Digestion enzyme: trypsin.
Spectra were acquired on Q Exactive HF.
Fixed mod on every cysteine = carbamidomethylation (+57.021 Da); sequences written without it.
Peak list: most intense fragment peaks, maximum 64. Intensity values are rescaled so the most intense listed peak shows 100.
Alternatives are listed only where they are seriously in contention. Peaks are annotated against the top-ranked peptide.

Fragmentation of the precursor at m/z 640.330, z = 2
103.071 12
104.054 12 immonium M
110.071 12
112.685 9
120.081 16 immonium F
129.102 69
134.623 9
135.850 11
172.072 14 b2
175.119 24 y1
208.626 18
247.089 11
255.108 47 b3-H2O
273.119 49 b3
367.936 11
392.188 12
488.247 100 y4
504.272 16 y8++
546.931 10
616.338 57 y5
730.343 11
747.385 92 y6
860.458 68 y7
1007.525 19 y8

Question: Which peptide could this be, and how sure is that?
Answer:
1. GNTFLMKPSER (confidence 99%)

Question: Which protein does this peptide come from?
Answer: Methylmalonate-semialdehyde/malonate-semialdehyde dehydrogenase [acylating], mitochondrial (ALDH6A1, Q02252), residues 203 to 213.

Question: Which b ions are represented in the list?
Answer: b2 and b3.

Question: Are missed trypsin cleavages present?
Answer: Count: 0.

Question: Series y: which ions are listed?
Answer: y1, y4, y5, y6, y7 and y8.